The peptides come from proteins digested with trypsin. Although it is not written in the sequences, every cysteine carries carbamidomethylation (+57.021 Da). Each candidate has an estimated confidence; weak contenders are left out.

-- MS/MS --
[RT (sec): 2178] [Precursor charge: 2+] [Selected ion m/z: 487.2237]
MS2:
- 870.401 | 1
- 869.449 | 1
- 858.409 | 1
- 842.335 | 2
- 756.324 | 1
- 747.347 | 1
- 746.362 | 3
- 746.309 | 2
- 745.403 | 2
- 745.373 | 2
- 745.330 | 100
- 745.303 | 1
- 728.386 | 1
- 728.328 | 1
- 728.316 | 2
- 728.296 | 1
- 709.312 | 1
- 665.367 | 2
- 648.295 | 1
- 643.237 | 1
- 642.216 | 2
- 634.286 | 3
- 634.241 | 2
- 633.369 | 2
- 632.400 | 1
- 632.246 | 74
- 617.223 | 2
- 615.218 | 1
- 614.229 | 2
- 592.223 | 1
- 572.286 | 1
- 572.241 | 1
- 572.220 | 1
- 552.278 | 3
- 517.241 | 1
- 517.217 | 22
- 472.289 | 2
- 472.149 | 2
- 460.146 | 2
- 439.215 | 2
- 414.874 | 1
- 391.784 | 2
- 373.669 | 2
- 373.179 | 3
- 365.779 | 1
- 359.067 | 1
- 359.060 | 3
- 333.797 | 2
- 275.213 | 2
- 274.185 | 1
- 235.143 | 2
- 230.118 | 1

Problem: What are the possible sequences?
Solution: {"DLIDY[+79.9663]VR": "99%"}

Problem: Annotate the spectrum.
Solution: 274.185 is y2, 359.067 is internal-DY[+79.9663], 439.215 is b4-H2O, 472.149 is internal-IDY[+79.9663], 517.217 is y3, 614.229 is y4-H2O, 615.218 is y4-NH3, 632.246 is y4, 728.296 is y5-NH3, 745.330 is y5, 858.409 is y6

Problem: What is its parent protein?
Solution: Nucleolar protein 16 (NOP16, Q9Y3C1), residues 114 to 120.

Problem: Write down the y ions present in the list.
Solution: y2, y3, y4, y5 and y6.

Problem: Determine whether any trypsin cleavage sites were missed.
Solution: None.